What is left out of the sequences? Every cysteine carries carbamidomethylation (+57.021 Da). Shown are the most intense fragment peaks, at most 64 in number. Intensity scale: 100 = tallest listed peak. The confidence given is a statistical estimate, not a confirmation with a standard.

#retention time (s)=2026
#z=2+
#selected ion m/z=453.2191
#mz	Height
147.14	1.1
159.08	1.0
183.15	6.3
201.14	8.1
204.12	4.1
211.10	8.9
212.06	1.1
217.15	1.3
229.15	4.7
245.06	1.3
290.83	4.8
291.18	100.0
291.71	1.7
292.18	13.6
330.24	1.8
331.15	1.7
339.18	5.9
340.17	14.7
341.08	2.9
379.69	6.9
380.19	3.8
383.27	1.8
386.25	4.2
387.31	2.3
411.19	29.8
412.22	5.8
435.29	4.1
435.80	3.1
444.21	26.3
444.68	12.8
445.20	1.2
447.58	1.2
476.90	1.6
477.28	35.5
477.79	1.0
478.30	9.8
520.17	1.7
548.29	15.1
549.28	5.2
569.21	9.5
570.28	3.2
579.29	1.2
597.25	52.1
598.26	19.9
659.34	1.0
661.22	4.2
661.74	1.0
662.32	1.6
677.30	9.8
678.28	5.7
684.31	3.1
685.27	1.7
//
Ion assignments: {"201.14": "a2", "204.12": "y2", "211.10": "b2-H2O", "229.15": "b2", "291.18": "y3", "339.18": "y6^2", "340.17": "b3-H2O", "411.19": "b4-H2O", "444.21": "prec-H2O^2", "477.28": "y4", "548.29": "y5", "549.28": "y5 M+1", "597.25": "b5-H2O", "598.26": "b5-H2O M+1", "677.30": "y6", "678.28": "y6 M+1", "684.31": "b6-H2O", "685.27": "b6-H2O M+1"}
Suggested sequence: EVEAWSGK
Match probability: 99%
Other contenders: nothing close
Monoisotopic mass: 904.4290 Da | Precursor mass error: -6.0 ppm | Backbone bonds with an ion: 5 of 7 | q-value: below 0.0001 | Protein match: Serine hydroxymethyltransferase (AB1Y20_004229, A0AB34J648) | Neutral mass: 904.424 Da | Order taken from the database: E1-V2, G7-K8

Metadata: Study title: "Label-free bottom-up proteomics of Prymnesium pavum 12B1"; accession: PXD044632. The biological material was derived from Prymnesium parvum. The sample: strain: 12B1; material: lyophilized cell pellet; extract: tryptic peptides (urea/SDS lysate). Digest: trypsin. Which instrument and fragmentation? Orbitrap Fusion and CID. Fragment masses are of low resolution, good to about 0.5 m/z.